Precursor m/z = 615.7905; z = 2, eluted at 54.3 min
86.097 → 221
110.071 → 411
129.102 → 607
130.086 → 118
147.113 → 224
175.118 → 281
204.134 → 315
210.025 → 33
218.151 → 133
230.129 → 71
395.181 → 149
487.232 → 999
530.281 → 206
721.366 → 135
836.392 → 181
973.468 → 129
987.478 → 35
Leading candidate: AWHDTSDTIGK
Probability: 99%
Calculated monoisotopic mass: 1229.5677 Da; Precursor mass error: -1.0 ppm; Bonds covered: 5 of 10; Organism: Pseudomonas putida; Measured neutral mass: 1229.566 Da; Order taken from the database: A1-W2, T5-I9
Annotated peaks:
m/z 86.097: L/I immonium
m/z 110.071: H immonium
m/z 129.102: y1-H2O+
m/z 130.086: y1-NH3+
m/z 147.113: y1+
m/z 204.134: y2+
m/z 230.129: a2+
m/z 395.181: b3+
m/z 487.232: y9++
m/z 721.366: y7+
m/z 836.392: y8+
m/z 973.468: y9+

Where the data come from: Species of origin: Pseudomonas putida KT2440. Recorded for this sample: strain: PaW85 (KT2440 isogenic); material: whole cells; genotype: rluA deletion; medium: M9 glucose + casamino acids; time: mid-log phase. The proteins were cleaved with trypsin. Source instrument: LTQ Orbitrap XL.